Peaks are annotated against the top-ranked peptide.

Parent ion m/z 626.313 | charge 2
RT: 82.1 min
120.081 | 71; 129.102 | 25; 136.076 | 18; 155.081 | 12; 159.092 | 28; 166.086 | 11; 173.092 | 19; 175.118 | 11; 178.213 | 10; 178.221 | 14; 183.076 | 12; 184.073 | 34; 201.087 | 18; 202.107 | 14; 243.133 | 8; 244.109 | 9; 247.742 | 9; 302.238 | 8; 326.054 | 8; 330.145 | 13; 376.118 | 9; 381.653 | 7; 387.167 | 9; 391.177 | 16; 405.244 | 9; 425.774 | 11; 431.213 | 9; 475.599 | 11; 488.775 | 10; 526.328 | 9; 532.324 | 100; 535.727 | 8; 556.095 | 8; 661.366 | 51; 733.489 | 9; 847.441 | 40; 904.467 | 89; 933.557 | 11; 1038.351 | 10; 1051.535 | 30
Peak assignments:
- F immonium, 120.081
- W immonium, 159.092
- a2, 173.092
- y1, 175.118
- b2-H2O, 183.076
- b2, 201.087
- GW internal, 244.109
- b3-H2O, 330.145
- b4-H2O, 387.167
- FGW internal, 391.177
- y4, 532.324
- y5, 661.366
- y6, 847.441
- y7, 904.467
- y8, 1051.535
Interpretation: EAFGWEPFIR [0.99]
Calculated monoisotopic mass: 1250.6084 Da
Share of listed intensity explained: 64%
Bonds covered: 6 of 9
Protein match: TRPM8 channel-associated factor 1 (TCAF1, Q9Y4C2)
Position in protein: 838-847
Observed mass: 1250.611 Da

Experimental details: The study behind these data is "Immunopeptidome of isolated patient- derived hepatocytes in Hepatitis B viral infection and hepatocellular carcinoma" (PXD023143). Organism(s): Homo sapiens. The peptides were measured without protease digestion. Spectra were recorded on Orbitrap Fusion Lumos using HCD fragmentation.